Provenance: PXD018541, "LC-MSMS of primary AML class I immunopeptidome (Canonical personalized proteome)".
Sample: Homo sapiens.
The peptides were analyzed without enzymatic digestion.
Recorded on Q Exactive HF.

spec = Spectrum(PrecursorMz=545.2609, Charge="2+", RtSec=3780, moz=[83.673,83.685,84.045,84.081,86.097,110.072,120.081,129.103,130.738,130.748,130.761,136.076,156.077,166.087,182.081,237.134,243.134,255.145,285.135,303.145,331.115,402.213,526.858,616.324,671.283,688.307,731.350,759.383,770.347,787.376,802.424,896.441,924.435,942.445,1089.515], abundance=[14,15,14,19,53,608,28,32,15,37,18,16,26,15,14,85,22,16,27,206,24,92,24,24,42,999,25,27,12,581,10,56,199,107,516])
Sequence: REMGVDVHF (confidence 90%)
Mods: none; Theoretical neutral mass: 1088.5073 Da; Precursor mass error: -0.1 ppm; Explained intensity: 87%; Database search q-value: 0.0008; Protein match: Neuroblast differentiation-associated protein AHNAK (AHNAK, Q09666); Taxon: Homo sapiens; Residues whose order the peaks leave open: R1-D6
Annotation:
  166.087 y1
  303.145 y2
  402.213 y3
  688.307 b6
  787.376 b7
  924.435 b8
  285.135 y2-H2O
  671.283 b6-NH3
  770.347 b7-NH3
  759.383 a7
  896.441 a8
  1089.515 p
  237.134 int(VH)
  84.045 immonium E-H2O
  110.072 immonium H
  120.081 immonium F